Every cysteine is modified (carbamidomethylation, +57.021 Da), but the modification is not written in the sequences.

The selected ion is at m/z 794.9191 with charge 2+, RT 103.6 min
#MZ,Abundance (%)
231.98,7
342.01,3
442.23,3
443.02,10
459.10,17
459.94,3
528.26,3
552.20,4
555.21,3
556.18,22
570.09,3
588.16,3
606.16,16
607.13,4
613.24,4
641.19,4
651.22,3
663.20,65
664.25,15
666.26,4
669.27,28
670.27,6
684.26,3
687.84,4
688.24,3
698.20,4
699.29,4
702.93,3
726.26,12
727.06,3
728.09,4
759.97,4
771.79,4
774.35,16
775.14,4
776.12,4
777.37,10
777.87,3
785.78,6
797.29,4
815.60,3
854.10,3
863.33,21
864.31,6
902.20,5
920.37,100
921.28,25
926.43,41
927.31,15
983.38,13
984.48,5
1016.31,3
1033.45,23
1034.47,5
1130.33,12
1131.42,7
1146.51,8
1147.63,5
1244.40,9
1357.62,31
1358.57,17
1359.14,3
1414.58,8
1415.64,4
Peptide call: DVVEILGAEGFNIGR
P(correct): 0.99
Formula: C70H113N19O23
Calculated mass: 1587.8257 Da
Bond coverage: 12 of 14
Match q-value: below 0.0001
Observed mass: 1587.824 Da
Peak assignments: {"231.98": "y2", "459.10": "y4", "606.16": "y5", "663.20": "y6", "863.33": "y8", "920.37": "y9", "1033.45": "y10", "1146.51": "y11", "687.84": "y13^2", "443.02": "b4", "556.18": "b5", "669.27": "b6", "726.26": "b7", "797.29": "b8", "926.43": "b9", "983.38": "b10", "1130.33": "b11", "1244.40": "b12", "1357.62": "b13", "1414.58": "b14", "588.16": "y5-18", "774.35": "y7-18", "1016.31": "y10-17", "651.22": "b6-18", "528.26": "a5", "641.19": "a6", "785.78": "prec-18^2", "459.94": "y4 13C", "607.13": "y5 13C", "664.25": "y6 13C", "670.27": "b6 13C", "727.06": "b7 13C", "864.31": "y8 13C", "921.28": "y9 13C", "927.31": "b9 13C", "984.48": "b10 13C", "1034.47": "y10 13C", "1131.42": "b11 13C", "1147.63": "y11 13C", "1358.57": "b13 13C", "1415.64": "b14 13C"}

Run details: The specimen is from Rhizobium cf. leguminosarum. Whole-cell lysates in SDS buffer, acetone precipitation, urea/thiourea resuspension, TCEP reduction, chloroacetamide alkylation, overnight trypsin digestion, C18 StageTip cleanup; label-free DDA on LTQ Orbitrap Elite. Conditions of this sample: material: whole cell lysate; treatment: sulfoquinovose. The peptides come from proteins digested with trypsin. Setup: LTQ Orbitrap Elite, CID. Fragments were measured at unit resolution, so match them within 0.5 m/z.